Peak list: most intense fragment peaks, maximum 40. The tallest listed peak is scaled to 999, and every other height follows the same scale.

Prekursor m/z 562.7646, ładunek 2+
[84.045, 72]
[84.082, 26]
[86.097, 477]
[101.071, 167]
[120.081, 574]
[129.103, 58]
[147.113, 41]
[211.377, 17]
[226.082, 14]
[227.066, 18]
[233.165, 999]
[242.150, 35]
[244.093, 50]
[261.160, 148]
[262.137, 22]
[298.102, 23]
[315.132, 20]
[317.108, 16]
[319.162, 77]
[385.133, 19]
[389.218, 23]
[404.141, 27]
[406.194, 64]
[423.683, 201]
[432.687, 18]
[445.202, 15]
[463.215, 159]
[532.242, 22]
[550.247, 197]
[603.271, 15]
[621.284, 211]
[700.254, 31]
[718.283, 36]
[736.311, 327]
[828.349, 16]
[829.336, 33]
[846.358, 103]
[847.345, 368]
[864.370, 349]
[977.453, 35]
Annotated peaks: 147.113 [y1] | 262.137 [y2] | 319.162 [y3] | 406.194 [y4] | 463.215 [y5] | 550.247 [y6] | 621.284 [y7] | 736.311 [y8] | 864.370 [y9] | 432.687 [y9(2+)] | 977.453 [y10] | 261.160 [b2] | 389.218 [b3] | 129.103 [y1-18] | 445.202 [y5-18] | 532.242 [y6-18] | 603.271 [y7-18] | 847.345 [y9-17] | 423.683 [y9-18(2+)] | 846.358 [b9-17] | 233.165 [a2] | 242.150 [int(IQ)] | 244.093 [int(QN[Deamidated])] | 315.132 [int(QN[Deamidated]A)] | 317.108 [int(GSGD)] | 84.045 [imm(Q-17)] | 84.082 [imm(K-17)] | 86.097 [imm(L/I)] | 101.071 [imm(Q)] | 120.081 [imm(F)]
Putative peptide: FIQN[Deamidated]ASGSGDK
ID confidence: 99%
PTMs: deamidation on N4
Elemental formula: C47H73N13O19
Error: +0.1 ppm
Intensity explained: 95%
Observed mass: 1123.515 Da
Order taken from the database: none

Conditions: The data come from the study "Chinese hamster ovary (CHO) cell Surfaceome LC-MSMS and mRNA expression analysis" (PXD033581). The sample material stems from Cricetulus griseus. Sample conditions: strain: CHO cells; material: cells; extract: cell surface capture N-glycopeptides (biotin hydrazide, streptavidin, PNGaseF release). The protease used was trypsin. Mass spectrometer: Q Exactive HF-X.